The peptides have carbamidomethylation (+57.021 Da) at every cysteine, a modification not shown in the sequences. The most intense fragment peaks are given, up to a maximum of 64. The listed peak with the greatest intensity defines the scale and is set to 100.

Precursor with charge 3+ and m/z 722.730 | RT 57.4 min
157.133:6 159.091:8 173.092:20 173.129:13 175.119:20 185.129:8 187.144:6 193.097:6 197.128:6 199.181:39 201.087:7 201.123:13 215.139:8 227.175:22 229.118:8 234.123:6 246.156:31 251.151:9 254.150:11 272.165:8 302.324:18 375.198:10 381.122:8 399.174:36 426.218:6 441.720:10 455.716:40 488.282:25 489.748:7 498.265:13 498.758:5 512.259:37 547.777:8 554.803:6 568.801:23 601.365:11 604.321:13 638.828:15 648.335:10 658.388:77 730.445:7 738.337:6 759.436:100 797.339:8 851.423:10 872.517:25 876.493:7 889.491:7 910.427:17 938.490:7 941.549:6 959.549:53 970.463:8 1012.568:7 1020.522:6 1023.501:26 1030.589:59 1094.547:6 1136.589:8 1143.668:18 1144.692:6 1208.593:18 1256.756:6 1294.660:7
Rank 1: TAKEDHDLLLASLTGLLEAR
Chance of being right: 99%
Chemical formula: C94H160N26O32
Theoretical neutral mass: 2165.1692 Da
Neutral mass: 2165.168 Da
Stretches of unproven order: T1-A2, K3-D7
Fragment matches:
157.133 6 internal-LA-28
159.091 8 ?
173.092 20 b2
173.129 13 internal-SL-28
175.119 20 y1
185.129 8 internal-LA
187.144 6 internal-LT-28
193.097 6 ?
197.128 6 internal-LT-18
199.181 39 internal-LL-28
201.087 7 internal-EA
201.123 13 internal-SL
215.139 8 internal-LT
227.175 22 internal-LL
229.118 8 internal-DL
234.123 6 ?
246.156 31 y2
251.151 9 ?
254.150 11 ?
272.165 8 ?
302.324 18 ?
375.198 10 y3
381.122 8 ?
399.174 36 b7^2
426.218 6 ?
441.720 10 ?
455.716 40 b8^2
488.282 25 y4
489.748 7 ?
498.265 13 ?
498.758 5 ?
512.259 37 b9^2
547.777 8 ?
554.803 6 ?
568.801 23 b10^2
601.365 11 y5
604.321 13 b11^2
638.828 15 b12-18^2
648.335 10 ?
658.388 77 y6
730.445 7 ?
738.337 6 ?
759.436 100 y7
797.339 8 b7
851.423 10 ?
872.517 25 y8
876.493 7 ?
889.491 7 ?
910.427 17 b8
938.490 7 ?
941.549 6 y9-18
959.549 53 y9
970.463 8 ?
1012.568 7 y10-18
1020.522 6 ?
1023.501 26 b9
1030.589 59 y10
1094.547 6 ?
1136.589 8 b10
1143.668 18 y11
1144.692 6 ?
1208.593 18 ?
1256.756 6 y12
1294.660 7 b12

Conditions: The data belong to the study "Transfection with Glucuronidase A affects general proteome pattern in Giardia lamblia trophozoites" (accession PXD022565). The sample was prepared from Giardia duodenalis assemblage B. The sample: strain: WBC6; material: trophozoites; genotype: wild type (untransfected); medium: modified TYI-S-33. Protein digestion was performed with trypsin. The instrument in this experiment was Q Exactive HF; ions were fragmented by HCD.